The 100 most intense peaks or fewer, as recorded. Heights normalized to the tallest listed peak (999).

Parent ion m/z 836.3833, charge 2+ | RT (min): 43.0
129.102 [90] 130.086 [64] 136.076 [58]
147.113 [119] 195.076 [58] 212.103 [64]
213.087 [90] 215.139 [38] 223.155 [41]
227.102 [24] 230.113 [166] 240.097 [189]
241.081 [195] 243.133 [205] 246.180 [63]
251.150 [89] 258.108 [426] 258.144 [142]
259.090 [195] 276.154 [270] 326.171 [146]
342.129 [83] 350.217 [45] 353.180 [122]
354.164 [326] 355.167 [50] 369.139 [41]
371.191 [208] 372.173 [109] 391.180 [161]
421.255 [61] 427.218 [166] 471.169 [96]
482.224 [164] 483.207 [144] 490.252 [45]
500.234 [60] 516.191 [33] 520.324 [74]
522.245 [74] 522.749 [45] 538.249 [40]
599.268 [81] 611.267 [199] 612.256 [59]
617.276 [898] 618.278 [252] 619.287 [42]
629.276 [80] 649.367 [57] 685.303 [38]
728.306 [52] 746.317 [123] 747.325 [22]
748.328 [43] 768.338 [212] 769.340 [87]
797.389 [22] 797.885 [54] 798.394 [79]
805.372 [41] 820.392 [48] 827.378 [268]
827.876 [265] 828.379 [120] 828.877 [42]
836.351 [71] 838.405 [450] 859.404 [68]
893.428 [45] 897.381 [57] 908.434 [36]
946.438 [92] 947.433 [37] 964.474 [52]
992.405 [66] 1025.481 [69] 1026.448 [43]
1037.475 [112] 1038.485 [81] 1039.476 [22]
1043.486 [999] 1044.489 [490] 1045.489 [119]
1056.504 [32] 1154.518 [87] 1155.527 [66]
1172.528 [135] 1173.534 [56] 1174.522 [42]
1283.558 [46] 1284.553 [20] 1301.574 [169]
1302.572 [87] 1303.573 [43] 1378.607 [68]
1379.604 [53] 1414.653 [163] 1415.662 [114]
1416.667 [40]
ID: QEIEEPSLEPEN(+0.98)EK
P(correct): 99%
Mods: deamidation on N12; Chemical formula: C70H110N16O31; Error: -0.1 ppm; Bond coverage: 11 of 13; Organism: Homo sapiens; Observed mass: 1670.752 Da; Residues the ladder does not order: Q1-E2, P10-E11
Peak identities: 129.102 y(1)-H2O, 130.086 y(1)-NH3, 147.113 y(1), 215.139 EI-CO internal, 227.102 EP internal, 230.113 a(2), 240.097 b(2)-H2O, 241.081 b(2)-NH3, 243.133 EI internal, 258.108 b(2), 258.144 y(2)-H2O, 259.090 EE internal, 276.154 y(2), 342.129 PEN(+0.98) internal, 353.180 b(3)-H2O, 354.164 b(3)-NH3, 355.167 b(3)-NH3 M+1, 371.191 b(3), 372.173 EIE internal, 391.180 y(3), 427.218 EPSL internal, 471.169 EPEN(+0.98) internal, 482.224 b(4)-H2O, 483.207 b(4)-NH3, 500.234 b(4), 522.245 y(9) 2+, 522.749 y(9) 2+ M+1, 599.268 y(5)-H2O, 611.267 b(5)-H2O, 612.256 b(5)-NH3, 617.276 y(5), 618.278 y(5) M+1, 619.287 y(5) M+2, 629.276 b(5), 728.306 y(6)-H2O, 746.317 y(6), 747.325 y(6) M+1, 827.378 prec-H2O 2+, 827.876 prec-H2O 2+ M+1, 828.379 prec-H2O 2+ M+2, 828.877 prec-H2O 2+ M+3, 859.404 y(7), 908.434 b(8)-H2O, 946.438 y(8), 947.433 y(8) M+1, 1025.481 y(9)-H2O, 1037.475 b(9)-H2O, 1038.485 b(9)-H2O M+1, 1043.486 y(9), 1044.489 y(9) M+1, 1045.489 y(9) M+2, 1154.518 y(10)-H2O, 1155.527 y(10)-H2O M+1, 1172.528 y(10), 1173.534 y(10) M+1, 1283.558 y(11)-H2O, 1284.553 y(11)-H2O M+1, 1301.574 y(11), 1302.572 y(11) M+1, 1303.573 y(11) M+2, 1378.607 b(12)-H2O, 1379.604 b(12)-H2O M+1, 1414.653 y(12), 1415.662 y(12) M+1, 1416.667 y(12) M+2

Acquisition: Sample origin: Homo sapiens. Experimental condition: strain: K562; treatment: none (nuclear proteome); extract: nuclear extract, FASP digest; method: label-free, SAX fractionation; fraction: SAX pH 3. The fragments were produced by HCD.